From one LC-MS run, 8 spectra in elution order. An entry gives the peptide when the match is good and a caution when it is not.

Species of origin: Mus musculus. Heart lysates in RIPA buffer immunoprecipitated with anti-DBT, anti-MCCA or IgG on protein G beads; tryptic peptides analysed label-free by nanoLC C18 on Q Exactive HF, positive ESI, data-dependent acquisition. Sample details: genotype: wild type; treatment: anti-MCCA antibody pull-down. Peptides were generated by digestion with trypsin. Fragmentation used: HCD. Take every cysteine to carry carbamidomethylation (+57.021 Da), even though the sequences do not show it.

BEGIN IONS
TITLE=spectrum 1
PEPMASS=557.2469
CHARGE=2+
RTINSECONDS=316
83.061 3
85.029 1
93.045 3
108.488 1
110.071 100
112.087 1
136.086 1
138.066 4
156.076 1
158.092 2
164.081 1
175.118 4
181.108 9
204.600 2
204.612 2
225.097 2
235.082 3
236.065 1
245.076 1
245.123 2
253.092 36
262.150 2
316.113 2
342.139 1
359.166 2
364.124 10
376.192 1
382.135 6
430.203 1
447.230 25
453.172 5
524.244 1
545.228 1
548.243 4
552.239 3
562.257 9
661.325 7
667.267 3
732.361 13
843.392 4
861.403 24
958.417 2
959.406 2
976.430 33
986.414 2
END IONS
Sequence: HDPFASM(+15.99)HR (low)
What each peak is: 175.118 -> y1, 861.403 -> y7, 976.430 -> y8, 253.092 -> b2, 158.092 -> y1-NH3, 843.392 -> y7-H2O, 958.417 -> y8-H2O, 959.406 -> y8-NH3, 235.082 -> b2-H2O, 225.097 -> a2, 548.243 -> prec-H2O 2+, 110.071 -> imm(H), 112.087 -> imm(R-NH3)

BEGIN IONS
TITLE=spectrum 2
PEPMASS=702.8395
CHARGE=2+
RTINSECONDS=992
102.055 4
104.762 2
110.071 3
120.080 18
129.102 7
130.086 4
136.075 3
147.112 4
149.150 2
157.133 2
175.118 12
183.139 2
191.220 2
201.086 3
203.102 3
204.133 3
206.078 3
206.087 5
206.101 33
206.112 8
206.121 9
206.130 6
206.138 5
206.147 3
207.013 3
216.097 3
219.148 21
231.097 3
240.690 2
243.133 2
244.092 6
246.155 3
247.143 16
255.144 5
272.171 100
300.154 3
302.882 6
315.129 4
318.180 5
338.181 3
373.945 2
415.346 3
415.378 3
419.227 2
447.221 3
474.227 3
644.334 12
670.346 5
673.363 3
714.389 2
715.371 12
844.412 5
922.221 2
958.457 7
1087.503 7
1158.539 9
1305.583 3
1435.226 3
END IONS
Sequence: not identified

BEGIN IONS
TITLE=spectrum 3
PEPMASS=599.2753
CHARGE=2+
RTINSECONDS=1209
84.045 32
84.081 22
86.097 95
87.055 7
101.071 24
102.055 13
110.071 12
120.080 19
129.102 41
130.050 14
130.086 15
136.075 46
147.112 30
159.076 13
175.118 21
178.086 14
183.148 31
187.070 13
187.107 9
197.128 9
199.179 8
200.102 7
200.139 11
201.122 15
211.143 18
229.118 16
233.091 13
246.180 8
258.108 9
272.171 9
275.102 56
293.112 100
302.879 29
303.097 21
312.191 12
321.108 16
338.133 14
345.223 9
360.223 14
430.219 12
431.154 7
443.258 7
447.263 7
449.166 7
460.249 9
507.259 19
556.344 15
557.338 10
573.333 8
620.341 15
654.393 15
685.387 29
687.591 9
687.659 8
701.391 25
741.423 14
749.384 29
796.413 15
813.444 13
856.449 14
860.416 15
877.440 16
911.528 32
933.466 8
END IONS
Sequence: none found

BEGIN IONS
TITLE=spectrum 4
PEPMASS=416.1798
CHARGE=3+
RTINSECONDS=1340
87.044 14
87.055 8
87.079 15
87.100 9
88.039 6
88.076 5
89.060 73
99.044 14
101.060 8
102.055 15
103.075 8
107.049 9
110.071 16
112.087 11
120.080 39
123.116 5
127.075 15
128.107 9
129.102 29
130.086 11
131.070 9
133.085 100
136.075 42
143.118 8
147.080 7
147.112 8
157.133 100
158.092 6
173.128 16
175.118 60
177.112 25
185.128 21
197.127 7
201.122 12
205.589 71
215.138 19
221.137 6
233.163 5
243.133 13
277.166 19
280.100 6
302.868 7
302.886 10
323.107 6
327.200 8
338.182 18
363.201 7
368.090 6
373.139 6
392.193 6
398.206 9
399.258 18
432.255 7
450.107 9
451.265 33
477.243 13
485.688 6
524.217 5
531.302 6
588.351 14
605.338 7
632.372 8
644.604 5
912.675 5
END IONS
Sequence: no reliable match

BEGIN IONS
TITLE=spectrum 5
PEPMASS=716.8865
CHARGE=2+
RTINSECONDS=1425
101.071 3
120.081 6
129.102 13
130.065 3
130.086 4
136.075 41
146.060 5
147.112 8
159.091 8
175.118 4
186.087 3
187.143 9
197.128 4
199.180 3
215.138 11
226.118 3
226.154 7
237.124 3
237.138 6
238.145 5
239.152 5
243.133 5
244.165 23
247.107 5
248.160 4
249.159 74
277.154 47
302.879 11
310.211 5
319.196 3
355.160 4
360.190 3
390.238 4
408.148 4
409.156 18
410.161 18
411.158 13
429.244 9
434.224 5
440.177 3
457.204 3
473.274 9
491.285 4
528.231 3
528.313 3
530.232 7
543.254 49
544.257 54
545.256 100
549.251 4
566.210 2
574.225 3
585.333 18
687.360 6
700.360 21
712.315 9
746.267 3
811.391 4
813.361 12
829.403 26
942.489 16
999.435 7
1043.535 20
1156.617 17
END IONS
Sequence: VQVGCRELRSTK (low)
What each peak is: 147.112 -> y1, 248.160 -> y2, 491.285 -> y4, 544.257 -> b5, 700.360 -> b6, 829.403 -> b7, 942.489 -> b8, 129.102 -> y1-H2O, 130.086 -> y1-NH3, 811.391 -> b7-H2O, 101.071 -> imm(Q)

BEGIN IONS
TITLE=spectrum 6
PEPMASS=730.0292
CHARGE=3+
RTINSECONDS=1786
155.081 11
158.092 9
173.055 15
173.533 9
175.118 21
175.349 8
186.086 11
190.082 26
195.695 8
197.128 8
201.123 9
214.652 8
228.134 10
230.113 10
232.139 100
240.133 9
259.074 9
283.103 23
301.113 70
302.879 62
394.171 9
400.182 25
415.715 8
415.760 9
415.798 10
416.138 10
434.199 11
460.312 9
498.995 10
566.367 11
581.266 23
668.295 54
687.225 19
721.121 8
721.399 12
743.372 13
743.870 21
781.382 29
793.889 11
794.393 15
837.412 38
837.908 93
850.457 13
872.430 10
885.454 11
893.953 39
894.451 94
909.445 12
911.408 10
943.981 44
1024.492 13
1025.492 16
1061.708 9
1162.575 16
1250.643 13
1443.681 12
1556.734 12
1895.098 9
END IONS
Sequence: no confident match

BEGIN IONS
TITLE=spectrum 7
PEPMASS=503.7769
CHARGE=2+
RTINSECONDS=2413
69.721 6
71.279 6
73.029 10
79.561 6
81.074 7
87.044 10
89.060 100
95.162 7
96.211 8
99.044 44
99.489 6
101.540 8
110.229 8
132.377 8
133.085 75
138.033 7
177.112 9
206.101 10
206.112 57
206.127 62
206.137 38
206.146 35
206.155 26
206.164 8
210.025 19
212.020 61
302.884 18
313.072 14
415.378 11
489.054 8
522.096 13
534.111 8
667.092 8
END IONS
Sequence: no reliable match

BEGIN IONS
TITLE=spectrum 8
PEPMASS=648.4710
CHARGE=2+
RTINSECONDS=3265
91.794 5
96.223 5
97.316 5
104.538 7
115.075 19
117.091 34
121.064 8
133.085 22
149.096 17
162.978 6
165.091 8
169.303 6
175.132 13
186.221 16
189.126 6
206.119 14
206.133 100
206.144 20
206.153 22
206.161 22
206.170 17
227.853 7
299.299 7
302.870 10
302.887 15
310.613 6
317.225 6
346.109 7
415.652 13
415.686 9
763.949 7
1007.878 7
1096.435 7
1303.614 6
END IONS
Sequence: unknown